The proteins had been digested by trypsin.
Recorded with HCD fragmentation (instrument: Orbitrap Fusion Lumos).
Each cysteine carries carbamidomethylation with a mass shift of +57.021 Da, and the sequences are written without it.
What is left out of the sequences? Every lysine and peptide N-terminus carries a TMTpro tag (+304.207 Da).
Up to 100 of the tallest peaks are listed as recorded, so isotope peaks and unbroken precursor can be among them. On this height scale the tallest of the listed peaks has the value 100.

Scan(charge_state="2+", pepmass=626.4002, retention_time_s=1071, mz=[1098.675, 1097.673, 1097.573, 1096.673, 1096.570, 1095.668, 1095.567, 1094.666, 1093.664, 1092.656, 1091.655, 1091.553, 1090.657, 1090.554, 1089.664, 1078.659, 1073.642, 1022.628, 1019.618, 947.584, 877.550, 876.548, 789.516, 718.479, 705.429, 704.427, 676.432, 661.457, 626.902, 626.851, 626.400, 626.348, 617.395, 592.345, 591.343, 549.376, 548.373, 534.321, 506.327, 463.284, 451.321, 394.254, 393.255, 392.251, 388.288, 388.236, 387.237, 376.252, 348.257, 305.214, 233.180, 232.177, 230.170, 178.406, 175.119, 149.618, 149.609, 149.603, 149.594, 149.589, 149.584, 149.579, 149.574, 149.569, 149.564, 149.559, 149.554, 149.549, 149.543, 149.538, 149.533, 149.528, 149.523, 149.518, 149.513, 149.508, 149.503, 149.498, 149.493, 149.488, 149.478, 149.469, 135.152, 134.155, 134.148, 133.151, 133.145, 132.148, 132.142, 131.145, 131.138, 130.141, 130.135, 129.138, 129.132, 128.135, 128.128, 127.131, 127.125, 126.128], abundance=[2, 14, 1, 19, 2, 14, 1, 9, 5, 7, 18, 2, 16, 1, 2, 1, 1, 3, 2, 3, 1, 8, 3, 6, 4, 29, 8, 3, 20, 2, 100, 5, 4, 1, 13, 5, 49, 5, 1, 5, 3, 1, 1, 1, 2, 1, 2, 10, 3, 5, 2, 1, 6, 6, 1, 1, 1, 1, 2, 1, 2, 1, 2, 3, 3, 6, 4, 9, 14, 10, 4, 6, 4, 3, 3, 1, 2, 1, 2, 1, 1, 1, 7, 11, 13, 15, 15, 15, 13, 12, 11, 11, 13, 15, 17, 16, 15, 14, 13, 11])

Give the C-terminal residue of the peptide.
Lysine, K.

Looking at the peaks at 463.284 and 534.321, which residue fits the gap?
The residue matching the gap of 71.037 is alanine (A), residue mass 71.037.

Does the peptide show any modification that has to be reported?
Nope.

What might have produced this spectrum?
ASAGLPK, 0.99

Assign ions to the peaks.
* 126.128 = reporter ion
* 127.125 = reporter ion
* 127.131 = reporter ion
* 128.128 = reporter ion
* 128.135 = reporter ion
* 129.132 = reporter ion
* 129.138 = reporter ion
* 130.135 = reporter ion
* 130.141 = reporter ion
* 131.138 = reporter ion
* 131.145 = reporter ion
* 132.142 = reporter ion
* 132.148 = reporter ion
* 133.145 = reporter ion
* 133.151 = reporter ion
* 134.148 = reporter ion
* 134.155 = reporter ion
* 135.152 = reporter ion
* 305.214 = whole tag
* 348.257 = a1
* 376.252 = b1
* 451.321 = y1
* 463.284 = b2
* 506.327 = a3
* 534.321 = b3
* 548.373 = y2
* 549.376 = y2 iso1
* 591.343 = b4
* 592.345 = b4 iso1
* 617.395 = precursor-H2O++
* 626.400 = precursor++
* 626.902 = precursor++ iso1
* 661.457 = y3
* 676.432 = a5
* 704.427 = b5
* 705.429 = b5 iso1
* 718.479 = y4
* 789.516 = y5
* 876.548 = y6
* 877.550 = y6 iso1